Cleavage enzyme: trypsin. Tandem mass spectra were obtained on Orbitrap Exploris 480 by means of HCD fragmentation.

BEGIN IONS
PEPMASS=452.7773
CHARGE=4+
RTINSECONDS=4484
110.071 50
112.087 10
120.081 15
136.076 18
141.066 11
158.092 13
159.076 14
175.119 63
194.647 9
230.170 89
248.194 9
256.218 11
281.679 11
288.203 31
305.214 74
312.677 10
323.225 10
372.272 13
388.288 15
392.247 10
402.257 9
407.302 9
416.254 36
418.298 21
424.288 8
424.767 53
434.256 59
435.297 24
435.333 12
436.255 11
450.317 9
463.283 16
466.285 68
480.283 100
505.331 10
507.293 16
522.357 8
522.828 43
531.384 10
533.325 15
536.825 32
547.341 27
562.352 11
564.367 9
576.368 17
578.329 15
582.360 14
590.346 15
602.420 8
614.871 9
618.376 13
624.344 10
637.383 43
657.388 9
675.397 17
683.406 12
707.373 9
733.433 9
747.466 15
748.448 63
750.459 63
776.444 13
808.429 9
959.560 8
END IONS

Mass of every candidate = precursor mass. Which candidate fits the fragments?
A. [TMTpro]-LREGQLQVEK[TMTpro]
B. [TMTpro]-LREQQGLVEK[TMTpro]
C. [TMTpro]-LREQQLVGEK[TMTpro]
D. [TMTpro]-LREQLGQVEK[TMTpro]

Chosen: C ([TMTpro]-LREQQLVGEK[TMTpro]).

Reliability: 0.98
Peak labels:
480.283,b5^2+
305.214,tag ion
637.383,y3
416.254,b4^2+
536.825,b6^2+
418.298,b1
281.679,y2-H2O^2+
562.352,y2-H2O
112.087,R-NH3 immonium
614.871,b8^2+
959.560,b5